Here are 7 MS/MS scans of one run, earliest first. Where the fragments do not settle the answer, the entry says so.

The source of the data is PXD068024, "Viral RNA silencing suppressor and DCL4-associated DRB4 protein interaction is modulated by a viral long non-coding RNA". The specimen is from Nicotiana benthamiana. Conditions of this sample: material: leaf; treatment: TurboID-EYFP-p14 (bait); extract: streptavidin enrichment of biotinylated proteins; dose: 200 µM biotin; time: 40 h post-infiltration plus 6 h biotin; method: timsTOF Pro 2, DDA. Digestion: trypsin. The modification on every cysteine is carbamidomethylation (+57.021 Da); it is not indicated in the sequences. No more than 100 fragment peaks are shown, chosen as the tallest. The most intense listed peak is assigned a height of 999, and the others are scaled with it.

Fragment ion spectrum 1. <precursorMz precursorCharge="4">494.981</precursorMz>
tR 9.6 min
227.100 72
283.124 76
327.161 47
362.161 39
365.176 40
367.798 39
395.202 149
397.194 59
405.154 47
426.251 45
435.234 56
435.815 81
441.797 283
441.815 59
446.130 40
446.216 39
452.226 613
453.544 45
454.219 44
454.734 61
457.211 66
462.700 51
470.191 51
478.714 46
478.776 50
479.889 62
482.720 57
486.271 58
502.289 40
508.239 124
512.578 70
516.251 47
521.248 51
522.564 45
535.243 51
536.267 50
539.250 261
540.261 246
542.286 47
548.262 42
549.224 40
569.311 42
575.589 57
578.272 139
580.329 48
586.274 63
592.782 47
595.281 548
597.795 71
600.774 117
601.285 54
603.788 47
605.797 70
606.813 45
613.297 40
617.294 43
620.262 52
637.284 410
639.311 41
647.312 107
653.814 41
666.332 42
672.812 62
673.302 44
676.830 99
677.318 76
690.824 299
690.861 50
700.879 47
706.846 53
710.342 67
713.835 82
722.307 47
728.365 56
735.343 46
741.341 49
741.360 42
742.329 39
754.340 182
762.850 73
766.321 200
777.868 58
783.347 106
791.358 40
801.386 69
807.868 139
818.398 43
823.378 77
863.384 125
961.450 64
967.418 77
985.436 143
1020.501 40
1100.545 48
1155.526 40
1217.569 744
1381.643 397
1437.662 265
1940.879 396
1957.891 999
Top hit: KSEYEEPKPEYGSGYGR via the M+1 peak
P(correct): 99%
Alternative assignments: none found
Calculated mass: 1974.8959 Da; Stretches of unproven order: K1-Y4, P9-E10, Y15-R17
Explained peaks:
- 1217.569: b10
- 452.226: y4
- 637.284: b5
- 690.824: b11 2+
- 1437.662: b12
- 539.250: y5
- 766.321: b6
- 754.340: b13-NH3 2+
- 395.202: y3
- 985.436: y9
- 578.272: y6-H2O
- 807.868: y14-NH3 2+
- 863.384: b7
- 508.239: b4
- 600.774: b10-NH3 2+
- 967.418: y9-H2O
- 762.850: b13 2+
- 605.797: y11 2+
- 479.889: b12 3+
- 620.262: b5-NH3
- 521.248: y5-H2O
- 741.341: y7-H2O
- 327.161: b3-H2O
- 548.262: y10-H2O 2+
- 791.358: b14 2+
- 742.329: y7-NH3

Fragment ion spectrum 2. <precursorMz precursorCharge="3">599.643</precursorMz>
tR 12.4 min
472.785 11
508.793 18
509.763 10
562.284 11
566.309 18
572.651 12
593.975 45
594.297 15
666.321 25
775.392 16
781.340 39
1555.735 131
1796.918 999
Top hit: LKTDKPYGIN[+0.9840]GSM[+15.9949]SLR
P(correct): 60%
Alternative assignments: none found
Explained peaks:
- 1796.918: precursor
- 1555.735: y14
- 593.975: precursor-NH3 3+
- 781.340: y7
- 666.321: y6
- 566.309: b10 2+
- 508.793: b9 2+

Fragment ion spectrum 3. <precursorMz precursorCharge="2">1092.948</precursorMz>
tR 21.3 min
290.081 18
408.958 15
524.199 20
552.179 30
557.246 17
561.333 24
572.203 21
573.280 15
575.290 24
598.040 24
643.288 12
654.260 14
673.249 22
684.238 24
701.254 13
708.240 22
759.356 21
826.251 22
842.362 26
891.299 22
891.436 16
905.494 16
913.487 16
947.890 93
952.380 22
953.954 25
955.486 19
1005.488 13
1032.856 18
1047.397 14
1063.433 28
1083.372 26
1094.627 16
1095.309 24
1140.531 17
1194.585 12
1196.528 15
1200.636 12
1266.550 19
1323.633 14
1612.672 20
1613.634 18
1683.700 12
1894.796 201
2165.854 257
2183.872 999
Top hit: ECPNAECGAGTFMANHFDR via the M+1 peak
P(correct): 80%
Alternative assignments: none found
Explained peaks:
- 2183.872: precursor
- 1894.796: y17
- 947.890: y17 2+
- 842.362: y15 2+
- 684.238: b6-NH3
- 759.356: y6
- 572.203: b5
- 1612.672: y14
- 1266.550: y11
- 290.081: b2
- 557.246: y4-NH3
- 701.254: b6
- 1683.700: y15

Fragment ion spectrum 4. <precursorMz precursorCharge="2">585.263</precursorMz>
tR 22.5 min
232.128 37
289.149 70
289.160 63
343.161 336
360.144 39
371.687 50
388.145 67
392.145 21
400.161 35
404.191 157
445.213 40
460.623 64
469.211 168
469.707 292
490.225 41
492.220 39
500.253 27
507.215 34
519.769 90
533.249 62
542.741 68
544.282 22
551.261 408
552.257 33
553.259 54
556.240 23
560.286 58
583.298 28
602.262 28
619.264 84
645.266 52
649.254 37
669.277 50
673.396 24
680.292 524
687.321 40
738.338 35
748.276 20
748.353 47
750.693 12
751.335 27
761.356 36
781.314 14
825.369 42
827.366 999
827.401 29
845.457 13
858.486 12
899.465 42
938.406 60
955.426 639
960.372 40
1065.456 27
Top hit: DVQFEFN[+0.9840]NR
P(correct): 90%
Alternative assignments: DVQFEFNN[+0.9840]R, probability 10%
These differ only in where the modification sits.
Calculated mass: 1168.5149 Da; Stretches of unproven order: D1-V2, N8-R9
Explained peaks for the leading candidate:
- 827.366: y6
- 955.426: y7
- 680.292: y5
- 551.261: y4
- 343.161: b3
- 469.707: y7-NH3 2+
- 469.211: y7-H2O 2+
- 404.191: y3
- 619.264: b5
- 289.160: y2
- 533.249: y4-H2O
- 938.406: y7-NH3
- 490.225: b4
- 392.145: internal-EFN[+0.9840]

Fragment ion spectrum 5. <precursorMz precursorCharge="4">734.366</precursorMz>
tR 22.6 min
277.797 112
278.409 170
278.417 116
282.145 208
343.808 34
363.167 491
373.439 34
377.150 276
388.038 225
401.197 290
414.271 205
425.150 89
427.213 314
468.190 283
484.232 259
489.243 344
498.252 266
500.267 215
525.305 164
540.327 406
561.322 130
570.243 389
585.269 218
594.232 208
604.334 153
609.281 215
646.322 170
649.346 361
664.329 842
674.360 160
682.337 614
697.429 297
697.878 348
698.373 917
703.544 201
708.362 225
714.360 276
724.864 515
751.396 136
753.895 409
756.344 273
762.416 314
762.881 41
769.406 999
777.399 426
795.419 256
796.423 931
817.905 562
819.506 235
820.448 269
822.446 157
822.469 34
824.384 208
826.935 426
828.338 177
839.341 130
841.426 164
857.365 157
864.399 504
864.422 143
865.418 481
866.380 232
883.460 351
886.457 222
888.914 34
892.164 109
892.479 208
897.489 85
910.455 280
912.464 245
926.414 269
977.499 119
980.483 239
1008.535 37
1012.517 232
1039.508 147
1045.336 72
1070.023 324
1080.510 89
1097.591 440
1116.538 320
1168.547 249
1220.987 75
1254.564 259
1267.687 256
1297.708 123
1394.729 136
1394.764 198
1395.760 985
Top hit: KPEEPTIDEELEEPTVAEKPEEPAVK via the M+1 peak
P(correct): 99%
Alternative assignments: none found
Calculated mass: 2932.4441 Da; Stretches of unproven order: K1-E4, P5-T6, T15-V16, A17-E18, P20-E22, P23-K26
Explained peaks:
- 769.406: y7
- 1395.760: y13 M+1
- 796.423: b7 M+1
- 664.329: b6-H2O
- 682.337: b6
- 817.905: y15-H2O 2+
- 1097.591: y10
- 777.399: b7-H2O
- 826.935: y15 2+
- 753.895: y14-NH3 2+
- 649.346: y12 2+
- 883.460: y16 2+
- 697.878: y13 2+
- 1070.023: y19 2+
- 762.416: y14 2+
- 910.455: b8
- 484.232: b4
- 795.419: b7
- 1168.547: b10
- 1012.517: y18 2+
- 282.145: b5-H2O 2+
- 414.271: y4
- 1394.764: y13
- 525.305: y5-H2O
- 1039.508: b9
- 751.396: y7-H2O
- 1297.708: y12
- 897.489: y8
- 1008.535: y9-H2O

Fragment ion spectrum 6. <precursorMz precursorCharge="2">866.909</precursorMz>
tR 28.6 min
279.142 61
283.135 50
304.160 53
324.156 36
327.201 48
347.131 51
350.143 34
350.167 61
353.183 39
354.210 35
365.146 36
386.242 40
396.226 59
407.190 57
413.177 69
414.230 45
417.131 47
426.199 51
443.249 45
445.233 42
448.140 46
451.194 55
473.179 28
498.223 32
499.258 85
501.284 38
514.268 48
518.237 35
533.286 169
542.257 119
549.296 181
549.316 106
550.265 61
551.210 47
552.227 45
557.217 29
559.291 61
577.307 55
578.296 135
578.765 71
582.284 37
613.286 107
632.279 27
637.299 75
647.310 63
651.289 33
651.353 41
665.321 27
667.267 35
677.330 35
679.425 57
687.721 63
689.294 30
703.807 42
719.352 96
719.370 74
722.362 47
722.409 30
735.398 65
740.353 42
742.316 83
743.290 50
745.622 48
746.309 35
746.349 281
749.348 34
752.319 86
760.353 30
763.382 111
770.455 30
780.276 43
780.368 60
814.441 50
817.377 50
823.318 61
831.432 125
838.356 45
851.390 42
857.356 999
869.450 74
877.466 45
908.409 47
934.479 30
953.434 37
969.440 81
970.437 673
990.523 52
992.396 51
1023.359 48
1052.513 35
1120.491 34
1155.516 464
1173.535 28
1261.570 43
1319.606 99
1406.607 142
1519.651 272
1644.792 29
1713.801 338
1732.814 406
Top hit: VLNSYWIN[+0.9840]EDSTYK
P(correct): 95%
Alternative assignments: none found
Calculated mass: 1731.7992 Da; Stretches of unproven order: L2-N3, D10-K14
Explained peaks:
- 857.356: y7
- 970.437: y8
- 1732.814: precursor
- 746.349: b6-NH3
- 1406.607: y11
- 763.382: b6
- 613.286: y5
- 752.319: y12-NH3 2+
- 742.316: y6
- 578.765: y9 2+
- 550.265: internal-SYWI
- 559.291: b5-H2O
- 396.226: b4-H2O
- 577.307: b5
- 817.377: y13 2+
- 327.201: b3
- 414.230: b4
- 703.807: y11 2+
- 386.242: a4
- 365.146: internal-NSY
- 651.289: y10-H2O 2+

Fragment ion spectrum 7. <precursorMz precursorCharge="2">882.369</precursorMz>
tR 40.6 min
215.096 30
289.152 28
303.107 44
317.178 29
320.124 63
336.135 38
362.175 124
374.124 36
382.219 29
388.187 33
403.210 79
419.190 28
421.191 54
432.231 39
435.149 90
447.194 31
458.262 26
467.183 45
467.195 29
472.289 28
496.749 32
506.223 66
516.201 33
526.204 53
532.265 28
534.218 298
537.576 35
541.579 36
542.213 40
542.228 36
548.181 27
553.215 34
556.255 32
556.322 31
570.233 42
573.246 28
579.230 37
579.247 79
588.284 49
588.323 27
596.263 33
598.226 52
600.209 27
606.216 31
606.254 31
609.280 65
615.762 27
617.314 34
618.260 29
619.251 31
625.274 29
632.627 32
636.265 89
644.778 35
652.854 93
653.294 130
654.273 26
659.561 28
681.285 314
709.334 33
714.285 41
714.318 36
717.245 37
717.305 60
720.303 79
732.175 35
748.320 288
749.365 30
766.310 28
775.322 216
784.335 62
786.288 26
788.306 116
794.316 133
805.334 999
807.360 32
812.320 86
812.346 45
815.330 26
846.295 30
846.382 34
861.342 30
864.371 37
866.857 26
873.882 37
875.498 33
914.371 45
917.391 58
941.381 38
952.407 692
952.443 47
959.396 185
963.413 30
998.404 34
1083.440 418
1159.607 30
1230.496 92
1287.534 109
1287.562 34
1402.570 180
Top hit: DVFDGFMFGCGQNNR
P(correct): 99%
Alternative assignments: none found
Calculated mass: 1762.7192 Da; Stretches of unproven order: D1-V2, G11-Q12, N13-R15
Explained peaks:
- 805.334: y7
- 952.407: y8
- 1083.440: y9
- 681.285: b6
- 534.218: b5
- 748.320: y6
- 775.322: y13 2+
- 959.396: b8
- 1402.570: y12
- 794.316: b7-H2O
- 653.294: a6
- 362.175: b3
- 788.306: y7-NH3
- 1287.534: y11
- 1230.496: y10
- 812.320: b7
- 403.210: y3
- 506.223: a5
- 320.124: internal-FDG
- 784.335: a7
- 588.284: y5
- 336.135: internal-GFM
- 941.381: b8-H2O
- 542.228: y9 2+
- 998.404: b9-H2O
- 516.201: b5-H2O
- 467.195: internal-FDGF
- 766.310: y13-H2O 2+
- 419.190: internal-VFDG
- 615.762: y10 2+